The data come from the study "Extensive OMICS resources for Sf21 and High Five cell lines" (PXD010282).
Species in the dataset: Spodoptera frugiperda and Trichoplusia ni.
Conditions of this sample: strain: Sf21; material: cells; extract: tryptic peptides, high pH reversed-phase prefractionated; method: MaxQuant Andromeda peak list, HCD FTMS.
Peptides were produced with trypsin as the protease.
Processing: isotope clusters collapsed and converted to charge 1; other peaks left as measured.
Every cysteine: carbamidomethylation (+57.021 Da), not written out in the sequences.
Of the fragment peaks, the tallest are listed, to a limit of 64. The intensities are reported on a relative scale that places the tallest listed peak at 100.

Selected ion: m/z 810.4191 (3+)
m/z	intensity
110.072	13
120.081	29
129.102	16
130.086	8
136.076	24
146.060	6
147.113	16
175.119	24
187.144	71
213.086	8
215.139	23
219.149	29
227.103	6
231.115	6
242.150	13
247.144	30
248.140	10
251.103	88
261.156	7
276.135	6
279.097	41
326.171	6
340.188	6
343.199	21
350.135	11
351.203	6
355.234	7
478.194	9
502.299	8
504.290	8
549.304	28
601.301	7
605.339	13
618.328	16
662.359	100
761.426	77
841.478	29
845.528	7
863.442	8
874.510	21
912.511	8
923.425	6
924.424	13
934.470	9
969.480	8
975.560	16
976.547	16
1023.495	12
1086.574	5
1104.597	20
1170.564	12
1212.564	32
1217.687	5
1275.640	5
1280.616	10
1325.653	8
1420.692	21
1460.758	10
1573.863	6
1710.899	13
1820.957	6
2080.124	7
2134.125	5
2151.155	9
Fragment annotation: imm. H 110.07, imm. Y 136.08, y1+ 175.12, internal TL-CO 187.14, internal TL 215.14, internal LQ 242.15, a2+ 251.10, b2+ 279.10, b3+ 350.14, b5+ 478.19, y4+ 504.29, y5+ 605.34, y6+ 662.36, y7+ 761.43, y8+ 874.51, b9+ 969.48, y9+ 975.56, y10+ 1104.60, b11+ 1212.56, y11+ 1217.69, b12+ 1325.65, y14+ 1573.86, y16-H2O+ 1820.96, y19+ 2080.12, y20-NH3+ 2134.13, y20+ 2151.16
Leading candidate: DYAGALQHLNELETLVGTSNKR (0.99)
Elemental formula: C104H169N31O36
Error: +0.3 ppm
Cleavages seen: 14 of 21
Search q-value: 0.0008
Measured neutral mass: 2428.235 Da